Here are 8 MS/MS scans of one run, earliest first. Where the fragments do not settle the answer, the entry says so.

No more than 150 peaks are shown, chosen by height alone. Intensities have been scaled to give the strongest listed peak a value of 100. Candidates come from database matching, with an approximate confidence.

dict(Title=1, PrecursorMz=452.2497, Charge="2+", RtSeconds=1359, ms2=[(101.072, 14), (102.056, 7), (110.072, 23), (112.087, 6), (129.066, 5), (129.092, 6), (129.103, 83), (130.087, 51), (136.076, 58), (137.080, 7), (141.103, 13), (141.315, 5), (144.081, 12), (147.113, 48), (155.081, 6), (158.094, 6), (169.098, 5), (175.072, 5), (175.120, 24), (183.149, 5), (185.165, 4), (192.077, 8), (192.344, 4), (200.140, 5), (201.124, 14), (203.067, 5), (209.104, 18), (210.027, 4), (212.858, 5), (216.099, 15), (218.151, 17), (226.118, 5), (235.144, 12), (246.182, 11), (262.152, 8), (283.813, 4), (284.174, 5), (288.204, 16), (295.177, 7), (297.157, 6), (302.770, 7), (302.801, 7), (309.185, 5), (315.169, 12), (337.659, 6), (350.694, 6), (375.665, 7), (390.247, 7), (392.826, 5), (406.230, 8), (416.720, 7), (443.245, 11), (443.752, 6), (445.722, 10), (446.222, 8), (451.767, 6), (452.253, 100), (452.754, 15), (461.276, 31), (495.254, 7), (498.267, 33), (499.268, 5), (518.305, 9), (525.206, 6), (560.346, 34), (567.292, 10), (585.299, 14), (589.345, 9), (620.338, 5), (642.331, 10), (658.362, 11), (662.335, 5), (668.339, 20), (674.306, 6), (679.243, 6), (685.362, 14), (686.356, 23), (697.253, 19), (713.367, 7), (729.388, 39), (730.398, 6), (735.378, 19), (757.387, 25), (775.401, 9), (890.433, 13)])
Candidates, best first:
- (+27.99)-VRVDSTAK, probability 0.85
Modified residues: formylation on the N-terminus
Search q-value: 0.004
Annotation: 452.253 precursor++, 129.103 y1-H2O, 130.087 y1-NH3, 147.113 y1, 729.388 a7, 498.267 b4, 757.387 b7, 686.356 b6, 668.339 b6-H2O, 218.151 y2, 452.754 precursor++ isotope, 201.124 y2-NH3, 585.299 b5, 443.245 precursor-H2O++, 567.292 b5-H2O, 406.230 y4, 112.087 imm(R-NH3), 499.268 b4 isotope, 200.140 y2-H2O, 284.174 b2, 620.338 y6

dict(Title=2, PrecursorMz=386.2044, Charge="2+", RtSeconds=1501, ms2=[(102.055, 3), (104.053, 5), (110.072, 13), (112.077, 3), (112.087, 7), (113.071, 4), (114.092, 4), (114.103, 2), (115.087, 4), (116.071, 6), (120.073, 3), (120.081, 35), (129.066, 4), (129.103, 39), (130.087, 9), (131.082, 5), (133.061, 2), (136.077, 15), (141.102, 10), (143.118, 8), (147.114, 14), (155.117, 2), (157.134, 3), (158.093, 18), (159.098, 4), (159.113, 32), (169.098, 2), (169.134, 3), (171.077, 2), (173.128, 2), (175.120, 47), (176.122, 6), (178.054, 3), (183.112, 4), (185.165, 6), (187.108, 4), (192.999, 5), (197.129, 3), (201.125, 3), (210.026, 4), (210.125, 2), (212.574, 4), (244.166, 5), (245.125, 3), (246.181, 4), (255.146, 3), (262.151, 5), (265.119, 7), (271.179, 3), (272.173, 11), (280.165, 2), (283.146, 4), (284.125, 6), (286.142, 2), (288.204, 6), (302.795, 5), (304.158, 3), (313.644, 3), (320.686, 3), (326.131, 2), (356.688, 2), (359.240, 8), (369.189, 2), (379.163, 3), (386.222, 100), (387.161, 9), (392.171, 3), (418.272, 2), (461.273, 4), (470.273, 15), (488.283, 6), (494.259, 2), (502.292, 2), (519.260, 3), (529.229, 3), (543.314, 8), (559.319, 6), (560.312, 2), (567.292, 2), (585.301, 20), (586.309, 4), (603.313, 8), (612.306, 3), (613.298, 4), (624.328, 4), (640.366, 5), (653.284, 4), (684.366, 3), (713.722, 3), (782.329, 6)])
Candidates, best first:
- SVD(-18.01)EALR, probability 0.85
Modified residues: dehydration on D3
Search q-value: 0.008
Annotation: 175.120 y1, 159.113 a2, 585.301 y5, 158.093 y1-NH3, 470.273 y4-H2O, 359.240 y3, 112.087 imm(R-NH3), 176.122 y1 isotope, 288.204 y2, 284.125 b3, 488.283 y4, 586.309 y5 isotope, 159.098 y1-NH3 isotope, 187.108 b2, 271.179 y2-NH3, 102.055 imm(E), 684.366 y6, 567.292 y5-H2O, 169.098 b2-H2O

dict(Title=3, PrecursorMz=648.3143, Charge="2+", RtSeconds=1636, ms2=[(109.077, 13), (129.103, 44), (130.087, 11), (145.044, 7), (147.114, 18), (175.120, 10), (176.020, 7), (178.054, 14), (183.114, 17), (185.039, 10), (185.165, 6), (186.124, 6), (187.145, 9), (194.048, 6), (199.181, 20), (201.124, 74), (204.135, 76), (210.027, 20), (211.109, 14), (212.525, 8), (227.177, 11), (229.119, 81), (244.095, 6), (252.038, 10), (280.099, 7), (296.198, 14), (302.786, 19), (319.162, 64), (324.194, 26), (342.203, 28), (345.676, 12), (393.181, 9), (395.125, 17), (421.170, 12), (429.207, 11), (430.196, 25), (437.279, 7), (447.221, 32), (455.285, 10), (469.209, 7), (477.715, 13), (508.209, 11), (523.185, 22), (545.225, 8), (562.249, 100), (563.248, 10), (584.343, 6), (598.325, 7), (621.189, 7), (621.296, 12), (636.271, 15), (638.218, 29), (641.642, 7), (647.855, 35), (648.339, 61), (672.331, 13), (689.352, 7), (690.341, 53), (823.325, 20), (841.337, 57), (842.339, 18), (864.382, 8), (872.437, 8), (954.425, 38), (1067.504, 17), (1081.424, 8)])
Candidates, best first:
- EVILC(+47.98)KDQDGK, probability 0.90
Modified residues: trioxidation on C5
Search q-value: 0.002
Annotation: 562.249 y5, 229.119 b2, 204.135 y2, 201.124 a2, 319.162 y3, 841.337 y7, 690.341 y6, 129.103 y1-H2O, 954.425 y8, 447.221 y4, 342.203 b3, 324.194 b3-H2O, 430.196 y4-NH3, 523.185 internal C(+47.98)KDQ, 823.325 y7-H2O, 199.181 internal IL-CO, 147.114 y1, 842.339 y7 isotope, 395.125 internal C(+47.98)KD, 1067.504 y9, 211.109 b2-H2O, 477.715 y8++, 672.331 y6-H2O, 345.676 y6++, 421.170 y7++, 227.177 internal IL, 508.209 internal LC(+47.98)KD, 130.087 y1-NH3, 429.207 y4-H2O, 455.285 b4, 563.248 y5 isotope, 393.181 internal LC(+47.98)K, 545.225 y5-NH3, 280.099 internal C(+47.98)K, 437.279 b4-H2O, 244.095 internal DQ, 186.124 y2-H2O

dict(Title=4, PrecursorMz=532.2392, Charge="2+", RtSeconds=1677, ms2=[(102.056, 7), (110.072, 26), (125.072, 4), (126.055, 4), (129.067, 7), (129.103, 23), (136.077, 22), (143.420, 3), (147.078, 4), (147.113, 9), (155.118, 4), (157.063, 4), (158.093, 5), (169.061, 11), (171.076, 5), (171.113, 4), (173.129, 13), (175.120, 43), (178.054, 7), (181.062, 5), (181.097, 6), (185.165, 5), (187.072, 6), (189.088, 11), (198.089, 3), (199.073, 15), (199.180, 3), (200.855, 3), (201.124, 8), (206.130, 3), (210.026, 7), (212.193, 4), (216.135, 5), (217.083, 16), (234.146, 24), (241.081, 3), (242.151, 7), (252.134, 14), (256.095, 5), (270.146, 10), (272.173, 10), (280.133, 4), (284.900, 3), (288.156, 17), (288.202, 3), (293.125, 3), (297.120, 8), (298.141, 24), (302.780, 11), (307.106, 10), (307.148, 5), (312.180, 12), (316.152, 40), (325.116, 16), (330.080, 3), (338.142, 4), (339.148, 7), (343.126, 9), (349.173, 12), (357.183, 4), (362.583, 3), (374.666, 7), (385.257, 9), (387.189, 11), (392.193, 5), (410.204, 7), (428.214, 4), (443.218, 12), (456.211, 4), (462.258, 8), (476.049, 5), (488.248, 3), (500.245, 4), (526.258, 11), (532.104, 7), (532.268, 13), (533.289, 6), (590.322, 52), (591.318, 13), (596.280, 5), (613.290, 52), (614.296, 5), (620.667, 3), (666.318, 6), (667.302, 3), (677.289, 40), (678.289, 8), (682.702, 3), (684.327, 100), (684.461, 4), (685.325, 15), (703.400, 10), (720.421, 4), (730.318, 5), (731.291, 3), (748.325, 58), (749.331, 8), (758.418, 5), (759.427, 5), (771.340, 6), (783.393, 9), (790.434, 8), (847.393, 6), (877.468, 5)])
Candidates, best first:
- (+27.99)-STVASM(+15.99)MHR, probability 0.85
Modified residues: formylation on the N-terminus and oxidation on M6
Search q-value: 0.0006
Annotation: 684.327 y6-CH4SO, 748.325 y6, 613.290 y5-CH4SO, 175.120 y1, 677.289 y5, 316.152 b3, 110.072 imm(H), 298.141 b3-H2O, 288.156 a3, 217.083 b2, 199.073 b2-H2O, 685.325 y6-CH4SO isotope, 443.218 y3, 312.180 y2, 526.258 y4-CH4SO, 189.088 a2, 387.189 b4, 783.393 y7-CH4SO, 678.289 y5 isotope, 749.331 y6 isotope, 374.666 y6++, 339.148 y5++, 847.393 y7, 158.093 y1-NH3, 614.296 y5-CH4SO isotope, 307.148 y5-CH4SO++, 730.318 y6-H2O, 456.211 b5-H2O

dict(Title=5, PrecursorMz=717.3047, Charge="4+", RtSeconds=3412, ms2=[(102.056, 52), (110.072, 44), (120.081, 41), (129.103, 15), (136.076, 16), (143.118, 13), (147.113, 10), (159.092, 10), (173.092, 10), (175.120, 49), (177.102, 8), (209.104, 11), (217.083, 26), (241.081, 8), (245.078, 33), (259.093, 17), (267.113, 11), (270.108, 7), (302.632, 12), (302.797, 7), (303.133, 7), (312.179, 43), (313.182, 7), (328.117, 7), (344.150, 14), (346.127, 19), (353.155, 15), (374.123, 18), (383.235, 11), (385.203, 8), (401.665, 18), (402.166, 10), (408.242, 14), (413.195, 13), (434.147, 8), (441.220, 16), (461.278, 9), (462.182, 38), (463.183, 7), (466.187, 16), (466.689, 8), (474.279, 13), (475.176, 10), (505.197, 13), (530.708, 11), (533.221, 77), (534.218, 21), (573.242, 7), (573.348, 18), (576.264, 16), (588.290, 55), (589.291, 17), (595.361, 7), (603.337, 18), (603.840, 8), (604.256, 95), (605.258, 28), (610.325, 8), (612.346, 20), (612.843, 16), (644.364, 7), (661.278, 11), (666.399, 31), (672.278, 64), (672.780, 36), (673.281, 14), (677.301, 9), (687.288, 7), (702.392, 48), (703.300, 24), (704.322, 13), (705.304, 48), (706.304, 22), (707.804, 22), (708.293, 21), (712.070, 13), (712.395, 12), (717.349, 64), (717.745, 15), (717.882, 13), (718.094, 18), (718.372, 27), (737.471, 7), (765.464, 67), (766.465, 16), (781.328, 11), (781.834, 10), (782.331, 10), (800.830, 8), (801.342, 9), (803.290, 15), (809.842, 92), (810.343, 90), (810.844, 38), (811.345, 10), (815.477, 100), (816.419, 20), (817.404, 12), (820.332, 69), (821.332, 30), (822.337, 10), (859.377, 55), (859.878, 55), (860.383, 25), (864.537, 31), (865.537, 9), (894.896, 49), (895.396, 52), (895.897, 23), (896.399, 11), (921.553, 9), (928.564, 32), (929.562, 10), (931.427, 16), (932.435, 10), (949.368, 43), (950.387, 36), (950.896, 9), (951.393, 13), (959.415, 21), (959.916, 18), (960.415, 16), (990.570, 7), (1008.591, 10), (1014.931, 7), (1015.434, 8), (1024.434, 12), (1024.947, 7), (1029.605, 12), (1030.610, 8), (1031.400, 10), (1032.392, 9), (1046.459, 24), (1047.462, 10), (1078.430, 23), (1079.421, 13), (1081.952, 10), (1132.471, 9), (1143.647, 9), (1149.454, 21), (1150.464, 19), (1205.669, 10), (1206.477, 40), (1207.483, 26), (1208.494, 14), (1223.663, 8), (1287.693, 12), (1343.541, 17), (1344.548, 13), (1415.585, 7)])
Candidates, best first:
- M(+15.99)GFQAATDE(-18.01)EAVGFAHC(+57.02)DDLDFEHR, probability 0.25
- M(+15.99)GFQAAT(-18.01)DEEAVGFAHC(+57.02)DDLDFEHR, probability 0.10
- M(+15.99)GFQAATD(-18.01)EEAVGFAHC(+57.02)DDLDFEHR, probability 0.10
Annotation, assuming the first: 604.256 b6-H2O, 809.842 y13++, 810.343 y13++ isotope, 533.221 b5-H2O, 820.332 b8-H2O, 672.278 y10++, 859.878 y14++ isotope, 588.290 y4, 859.377 y14++, 102.056 imm(E), 895.396 y15++ isotope, 894.896 y15++, 175.120 y1, 705.304 b7-H2O, 110.072 imm(H), 949.368 b9, 312.179 y2, 120.081 imm(F), 1206.477 y9, 810.844 y13++ 2nd isotope, 462.182 b4-H2O, 672.780 y10++ isotope, 821.332 b8-H2O isotope, 605.258 b6-H2O isotope, 217.083 internal TD, 1207.483 y9 isotope, 860.383 y14++ 2nd isotope, 1046.459 y8, 1078.430 b10, 895.897 y15++ 2nd isotope, 707.804 y11++, 706.304 b7-H2O isotope, 1149.454 b11, 959.415 y16++, 1150.464 b11 isotope, 959.916 y16++ isotope, 1343.541 y10, 589.291 y4 isotope, 441.220 y3, 931.427 y7, 960.415 y16++ 2nd isotope, 1208.494 y9 2nd isotope, 673.281 y10++ 2nd isotope, 1344.548 y10 isotope, 413.195 internal GFAH, 781.328 y12++, 209.104 internal AH, 896.399 y15++ 3rd isotope, 781.834 y12++ isotope, 811.345 y13++ 3rd isotope, 1047.462 y8 isotope, 932.435 y7 isotope, 173.092 internal AT, 782.331 y12++ 2nd isotope, 822.337 b8-H2O 2nd isotope, 801.342 y13-NH3++, 1015.434 y17++ isotope, 800.830 y13-H2O++, 241.081 internal E(-18.01)E, 328.117 internal TDE(-18.01), 463.183 b4-H2O isotope, 573.242 y14+++, 1014.931 y17++, 313.182 y2 isotope

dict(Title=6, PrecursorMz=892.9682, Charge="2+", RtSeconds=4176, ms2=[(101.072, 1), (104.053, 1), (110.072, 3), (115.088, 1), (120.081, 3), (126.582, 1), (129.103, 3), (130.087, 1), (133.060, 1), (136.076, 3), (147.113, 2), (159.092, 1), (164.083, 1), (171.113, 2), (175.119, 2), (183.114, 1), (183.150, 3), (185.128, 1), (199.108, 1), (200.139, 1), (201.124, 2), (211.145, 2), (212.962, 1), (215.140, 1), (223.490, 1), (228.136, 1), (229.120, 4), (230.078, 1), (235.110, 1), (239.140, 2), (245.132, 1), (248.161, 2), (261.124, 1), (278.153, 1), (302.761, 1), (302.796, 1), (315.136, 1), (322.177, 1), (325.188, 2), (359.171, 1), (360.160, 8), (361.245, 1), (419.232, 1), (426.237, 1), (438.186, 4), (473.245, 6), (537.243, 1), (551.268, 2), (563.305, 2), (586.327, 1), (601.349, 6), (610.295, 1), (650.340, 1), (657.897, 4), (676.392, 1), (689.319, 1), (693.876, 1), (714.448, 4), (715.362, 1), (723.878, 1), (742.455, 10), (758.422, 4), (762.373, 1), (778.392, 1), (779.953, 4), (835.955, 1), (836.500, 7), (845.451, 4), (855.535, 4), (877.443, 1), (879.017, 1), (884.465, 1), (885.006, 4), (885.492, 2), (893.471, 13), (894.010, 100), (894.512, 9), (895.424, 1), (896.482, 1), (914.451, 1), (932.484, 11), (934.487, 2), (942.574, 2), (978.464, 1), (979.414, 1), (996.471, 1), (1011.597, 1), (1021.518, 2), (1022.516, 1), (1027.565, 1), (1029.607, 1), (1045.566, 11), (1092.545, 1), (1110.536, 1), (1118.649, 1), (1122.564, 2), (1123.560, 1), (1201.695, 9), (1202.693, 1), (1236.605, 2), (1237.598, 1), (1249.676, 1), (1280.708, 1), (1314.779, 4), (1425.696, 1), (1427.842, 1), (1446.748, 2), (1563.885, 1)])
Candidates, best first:
- N(+0.98)GGLGHMNITLLSDITK, probability 0.40
- NGGLGHMN(+0.98)ITLLSDITK, probability 0.25
- NGGLGHMN(+0.98)ITLLSDLTK, probability 0.25
Annotation, assuming the first: 129.103 y1-H2O, 110.072 imm(H), 147.113 y1, 248.161 y2, 563.305 y5, 537.243 b6, 104.053 imm(M), 130.087 y1-NH3, 676.392 y6, 230.078 b3, 361.245 y3

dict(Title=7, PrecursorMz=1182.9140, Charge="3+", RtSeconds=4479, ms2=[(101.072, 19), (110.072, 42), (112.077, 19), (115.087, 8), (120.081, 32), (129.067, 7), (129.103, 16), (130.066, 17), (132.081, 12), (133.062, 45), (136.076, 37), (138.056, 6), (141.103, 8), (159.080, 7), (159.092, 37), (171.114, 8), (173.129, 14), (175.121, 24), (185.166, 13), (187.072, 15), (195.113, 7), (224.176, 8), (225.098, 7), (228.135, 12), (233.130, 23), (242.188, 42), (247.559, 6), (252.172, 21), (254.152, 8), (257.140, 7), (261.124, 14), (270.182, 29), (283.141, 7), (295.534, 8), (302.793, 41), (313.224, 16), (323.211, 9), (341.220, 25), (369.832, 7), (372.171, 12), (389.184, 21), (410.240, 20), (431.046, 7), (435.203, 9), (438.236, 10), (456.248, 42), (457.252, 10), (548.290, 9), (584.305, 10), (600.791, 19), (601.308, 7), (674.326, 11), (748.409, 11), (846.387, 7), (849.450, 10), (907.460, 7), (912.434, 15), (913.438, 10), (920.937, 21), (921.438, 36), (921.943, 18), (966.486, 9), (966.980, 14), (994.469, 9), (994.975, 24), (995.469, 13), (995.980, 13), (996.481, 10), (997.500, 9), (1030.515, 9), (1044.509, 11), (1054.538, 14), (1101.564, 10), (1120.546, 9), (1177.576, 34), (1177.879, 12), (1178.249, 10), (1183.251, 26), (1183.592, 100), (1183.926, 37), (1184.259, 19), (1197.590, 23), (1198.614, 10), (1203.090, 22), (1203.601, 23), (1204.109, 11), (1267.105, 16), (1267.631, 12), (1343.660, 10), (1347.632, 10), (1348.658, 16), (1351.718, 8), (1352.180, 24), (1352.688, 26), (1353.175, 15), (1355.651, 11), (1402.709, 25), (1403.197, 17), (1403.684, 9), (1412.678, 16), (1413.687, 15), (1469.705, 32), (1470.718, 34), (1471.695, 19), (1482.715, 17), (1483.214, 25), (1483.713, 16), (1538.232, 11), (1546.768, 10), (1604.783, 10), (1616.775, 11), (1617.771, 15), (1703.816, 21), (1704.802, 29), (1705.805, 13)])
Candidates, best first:
- K(+27.99)LADQC(+57.02)TGLQGFLVFHSFGGGTGSGFTSLLMER, probability 0.45
- (+27.99)-KLADQC(+57.02)TGLQGFLVFHSFGGGTGSGFTSLLMER, probability 0.35
Annotation, assuming the first: 110.072 imm(H), 456.248 b4, 242.188 a2, 921.438 y18++ isotope, 1470.718 y15 isotope, 1469.705 y15, 120.081 imm(F), 270.182 b2, 341.220 b3, 175.121 y1, 1197.590 y11, 252.172 b2-H2O, 920.937 y18++, 1703.816 y17, 600.791 b11++, 101.072 imm(Q), 921.943 y18++ 2nd isotope, 1412.678 y14, 313.224 a3, 129.103 a1, 1267.105 b25-H2O++, 912.434 y18-NH3++, 1413.687 y14 isotope, 1617.771 y16 isotope, 1616.775 y16, 748.409 y6, 1355.651 y13, 674.326 b12++, 849.450 y7, 584.305 b5, 457.252 b4 isotope, 1347.632 b12, 438.236 b4-H2O, 323.211 b3-H2O, 548.290 y4, 1030.515 b18-H2O++, 994.469 y19++, 435.203 y3, 171.114 b3++

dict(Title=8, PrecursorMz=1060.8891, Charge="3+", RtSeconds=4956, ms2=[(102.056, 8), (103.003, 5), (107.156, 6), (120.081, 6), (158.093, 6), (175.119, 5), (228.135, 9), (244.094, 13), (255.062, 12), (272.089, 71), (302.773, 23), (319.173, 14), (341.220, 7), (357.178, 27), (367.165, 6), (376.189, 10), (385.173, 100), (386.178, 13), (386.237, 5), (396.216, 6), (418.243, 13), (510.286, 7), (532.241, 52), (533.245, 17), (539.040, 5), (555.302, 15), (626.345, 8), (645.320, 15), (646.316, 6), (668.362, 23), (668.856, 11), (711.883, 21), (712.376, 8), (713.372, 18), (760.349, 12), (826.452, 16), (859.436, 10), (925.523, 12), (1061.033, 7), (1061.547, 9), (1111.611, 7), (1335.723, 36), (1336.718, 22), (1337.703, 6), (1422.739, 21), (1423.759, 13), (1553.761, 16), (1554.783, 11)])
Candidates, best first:
- (+27.99)-NELFLDVLESVNLLMSPQGQVLSAHVSGR, probability 0.90
Modified residues: formylation on the N-terminus
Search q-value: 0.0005
Annotation: 385.173 b3, 272.089 b2, 532.241 b4, 1335.723 y13, 357.178 a3, 668.362 y13++, 1336.718 y13 isotope, 711.883 y14++, 1422.739 y14, 713.372 y7, 533.245 b4 isotope, 1553.761 y15, 826.452 y8, 555.302 y5, 645.320 b5, 319.173 y3, 244.094 a2, 386.178 b3 isotope, 418.243 y4, 255.062 b2-NH3, 760.349 b6, 925.523 y9, 376.189 internal FLD, 859.436 b7, 228.135 internal NL, 102.056 imm(E), 626.345 y6, 341.220 internal NLL, 120.081 imm(F), 158.093 y1-NH3, 367.165 b3-H2O, 175.119 y1

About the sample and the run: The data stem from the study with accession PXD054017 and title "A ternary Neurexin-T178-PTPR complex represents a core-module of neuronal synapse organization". The study covers Mus musculus and Rattus norvegicus. The enzyme used for digestion was trypsin. The method of fragmentation was HCD.